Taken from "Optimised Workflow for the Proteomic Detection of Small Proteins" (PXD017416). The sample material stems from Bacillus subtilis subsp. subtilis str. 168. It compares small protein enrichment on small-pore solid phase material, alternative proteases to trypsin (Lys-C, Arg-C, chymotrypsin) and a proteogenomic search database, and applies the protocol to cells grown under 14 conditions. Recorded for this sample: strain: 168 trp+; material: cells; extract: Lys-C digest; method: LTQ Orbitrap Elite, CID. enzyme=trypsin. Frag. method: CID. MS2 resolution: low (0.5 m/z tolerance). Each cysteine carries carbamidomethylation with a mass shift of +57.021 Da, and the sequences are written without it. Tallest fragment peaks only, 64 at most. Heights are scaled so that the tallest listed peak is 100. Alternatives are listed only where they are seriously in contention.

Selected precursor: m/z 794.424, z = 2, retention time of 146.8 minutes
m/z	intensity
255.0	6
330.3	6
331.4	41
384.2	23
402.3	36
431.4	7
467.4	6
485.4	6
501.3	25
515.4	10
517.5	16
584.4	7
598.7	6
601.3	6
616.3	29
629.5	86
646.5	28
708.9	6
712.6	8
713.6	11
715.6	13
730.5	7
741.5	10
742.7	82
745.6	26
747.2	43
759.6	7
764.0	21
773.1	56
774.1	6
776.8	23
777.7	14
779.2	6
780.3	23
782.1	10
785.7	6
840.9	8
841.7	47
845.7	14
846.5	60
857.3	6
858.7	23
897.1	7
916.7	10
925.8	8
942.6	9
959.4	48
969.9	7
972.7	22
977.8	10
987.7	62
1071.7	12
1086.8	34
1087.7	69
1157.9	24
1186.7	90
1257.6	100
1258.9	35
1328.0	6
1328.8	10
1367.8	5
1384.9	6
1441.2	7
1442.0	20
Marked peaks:
* 331.4 = y3
* 384.2 = b4-H2O
* 402.3 = b4
* 501.3 = b5
* 515.4 = y5
* 616.3 = b6
* 629.5 = y6
* 708.9 = y13^2
* 742.7 = y7
* 747.2 = b7
* 785.7 = precursor-H2O^2
* 841.7 = y8
* 846.5 = b8
* 959.4 = b9
* 972.7 = y9
* 1087.7 = y10
* 1186.7 = y11
* 1257.6 = b12
* 1328.8 = b13
* 1442.0 = b14
Leading candidate: [+43.0058]-GATEVDMVINIAALK, fairly confident
Formula: C68H118N18O23S | Calculated mass: 1586.8338 Da | Matched intensity: 58% | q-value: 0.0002 | Measured neutral mass: 1586.833 Da